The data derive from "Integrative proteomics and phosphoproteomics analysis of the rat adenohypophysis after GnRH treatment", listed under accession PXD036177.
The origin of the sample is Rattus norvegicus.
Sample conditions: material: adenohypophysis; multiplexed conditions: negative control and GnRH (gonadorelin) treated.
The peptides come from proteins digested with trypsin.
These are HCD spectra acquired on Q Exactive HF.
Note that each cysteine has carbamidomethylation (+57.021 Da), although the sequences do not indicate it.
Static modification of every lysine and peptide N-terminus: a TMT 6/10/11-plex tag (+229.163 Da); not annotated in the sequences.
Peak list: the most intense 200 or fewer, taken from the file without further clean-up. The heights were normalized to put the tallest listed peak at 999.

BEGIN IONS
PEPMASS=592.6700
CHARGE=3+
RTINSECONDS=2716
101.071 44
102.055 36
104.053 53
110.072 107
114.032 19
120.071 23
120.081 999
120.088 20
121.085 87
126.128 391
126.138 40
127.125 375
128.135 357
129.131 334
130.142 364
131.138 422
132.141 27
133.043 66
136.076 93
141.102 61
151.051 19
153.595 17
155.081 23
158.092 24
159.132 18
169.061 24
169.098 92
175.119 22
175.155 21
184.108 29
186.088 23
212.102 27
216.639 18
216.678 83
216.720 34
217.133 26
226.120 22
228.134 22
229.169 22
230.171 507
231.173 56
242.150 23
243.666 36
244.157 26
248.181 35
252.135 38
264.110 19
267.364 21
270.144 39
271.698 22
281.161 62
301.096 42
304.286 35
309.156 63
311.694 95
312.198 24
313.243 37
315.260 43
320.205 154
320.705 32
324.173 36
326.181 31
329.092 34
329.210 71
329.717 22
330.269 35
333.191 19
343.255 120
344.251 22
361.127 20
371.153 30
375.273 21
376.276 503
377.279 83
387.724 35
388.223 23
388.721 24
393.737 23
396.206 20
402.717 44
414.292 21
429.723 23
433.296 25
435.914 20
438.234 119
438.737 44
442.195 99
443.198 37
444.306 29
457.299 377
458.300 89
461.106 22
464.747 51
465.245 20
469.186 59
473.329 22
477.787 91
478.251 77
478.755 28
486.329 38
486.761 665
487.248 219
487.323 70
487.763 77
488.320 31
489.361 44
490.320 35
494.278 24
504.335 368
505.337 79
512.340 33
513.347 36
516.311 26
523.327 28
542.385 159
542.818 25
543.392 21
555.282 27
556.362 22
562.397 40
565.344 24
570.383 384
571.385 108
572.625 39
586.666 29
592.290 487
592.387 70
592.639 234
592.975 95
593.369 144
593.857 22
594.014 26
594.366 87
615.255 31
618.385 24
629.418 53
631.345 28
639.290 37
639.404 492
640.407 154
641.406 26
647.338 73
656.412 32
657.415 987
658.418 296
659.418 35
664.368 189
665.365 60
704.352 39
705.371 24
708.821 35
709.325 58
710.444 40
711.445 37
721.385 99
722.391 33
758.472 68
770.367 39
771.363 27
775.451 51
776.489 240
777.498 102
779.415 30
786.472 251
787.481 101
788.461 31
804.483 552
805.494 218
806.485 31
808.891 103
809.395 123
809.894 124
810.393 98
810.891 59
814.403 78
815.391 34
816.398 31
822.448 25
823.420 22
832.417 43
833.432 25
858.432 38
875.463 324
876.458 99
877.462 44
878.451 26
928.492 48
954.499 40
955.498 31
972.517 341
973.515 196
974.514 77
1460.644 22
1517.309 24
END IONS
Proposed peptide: LNISFPAT(-h2o)GCQK, highly likely, 85%
Mods: dehydration on T8 | Theoretical neutral mass: 1774.9806 Da | Matched intensity: 68% | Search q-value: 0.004 | Order taken from the database: none
Ions assigned: {"120.081": "immonium F", "657.415": "b4", "486.761": "y7^2+", "804.483": "b5", "230.171": "cleaved tag", "376.276": "y1", "639.404": "b4-18", "131.138": "reporter", "126.128": "reporter", "570.383": "b3", "457.299": "b2", "127.125": "reporter", "504.335": "y2", "130.142": "reporter", "128.135": "reporter", "972.517": "y7", "129.131": "reporter", "875.463": "y6", "658.418": "b4 isotope", "786.472": "b5-18", "776.489": "a5", "805.494": "b5 isotope", "973.515": "y7 isotope", "664.368": "y3", "542.385": "a3", "640.407": "b4-18 isotope", "343.255": "b1", "438.234": "y6^2+", "571.385": "b3 isotope", "777.498": "a5 isotope", "787.481": "b5-18 isotope", "721.385": "y4", "169.098": "internal PA", "458.300": "b2 isotope", "121.085": "immonium F isotope", "377.279": "y1 isotope", "505.337": "y2 isotope", "974.514": "y7 2nd isotope", "478.251": "y7-17^2+", "647.338": "y3-17", "133.043": "immonium C(cam)", "309.156": "internal PAT(-h2o)G", "141.102": "internal PA-28", "665.365": "y3 isotope", "469.186": "internal PAT(-h2o)GC", "231.173": "cleaved tag isotope", "629.418": "a4", "101.071": "immonium Q", "438.737": "y6^2+ isotope", "402.717": "y5^2+", "315.260": "a1", "301.096": "internal T(-h2o)GC", "954.499": "y7-18", "252.135": "internal PAT(-h2o)", "858.432": "y6-17", "324.173": "y3-17^2+", "659.418": "b4 2nd isotope", "722.391": "y4 isotope", "955.498": "y7-18 isotope", "586.666": "parent-18^3+", "478.755": "y7-17^2+ isotope", "132.141": "reporter isotope", "212.102": "internal AT(-h2o)G", "244.157": "y2-17^2+", "641.406": "b4-18 2nd isotope", "429.723": "y6-17^2+", "155.081": "internal AT(-h2o)", "228.134": "internal NI", "543.392": "a3 isotope"}